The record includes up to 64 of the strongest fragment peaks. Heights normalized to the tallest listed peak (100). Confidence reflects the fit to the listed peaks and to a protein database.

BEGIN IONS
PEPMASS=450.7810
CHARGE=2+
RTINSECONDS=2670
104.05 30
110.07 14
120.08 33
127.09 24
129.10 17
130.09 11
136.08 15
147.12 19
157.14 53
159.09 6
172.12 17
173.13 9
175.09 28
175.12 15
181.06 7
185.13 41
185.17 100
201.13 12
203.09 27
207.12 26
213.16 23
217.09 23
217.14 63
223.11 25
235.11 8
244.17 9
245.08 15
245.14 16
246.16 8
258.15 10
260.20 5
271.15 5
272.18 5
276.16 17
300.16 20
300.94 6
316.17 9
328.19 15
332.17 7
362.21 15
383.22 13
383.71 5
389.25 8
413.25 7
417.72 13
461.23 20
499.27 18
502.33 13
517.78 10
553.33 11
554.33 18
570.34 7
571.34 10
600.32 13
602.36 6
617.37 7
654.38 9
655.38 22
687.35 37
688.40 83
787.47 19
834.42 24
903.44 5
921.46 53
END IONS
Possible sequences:
- LVADLIEK - high
Mods: none
Elemental formula: C41H73N9O13
Monoisotopic mass: 899.5328 Da
Error: +16.3 ppm
Explained intensity: 28%
Cleavages seen: 6 of 7
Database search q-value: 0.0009
Assigned peaks: 129.10: y1-H2O, 130.09: y1-NH3, 147.12: y1, 185.17: a2, 213.16: b2, 258.15: y2-H2O, 276.16: y2, 300.16: int ADL, 389.25: y3, 413.25: int ADLI, 502.33: y4, 688.40: y6, 787.47: y7
Likely also present: IAMLSFSTHGSAK/3 at m/z 450.57, with 185.13: b2, 316.17: b3, 362.21: y4, 499.27: y5, 600.32: y6, 687.35: y7, 834.42: y8, 921.46: y9

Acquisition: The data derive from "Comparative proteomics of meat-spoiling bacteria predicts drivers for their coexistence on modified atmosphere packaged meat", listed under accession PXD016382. The sample: material: bacterial cells; medium: meat simulation medium; time: exponential growth phase. Proteins were subjected to digestion with trypsin. Peptides were fragmented with HCD and the spectra were recorded on Q Exactive HF-X.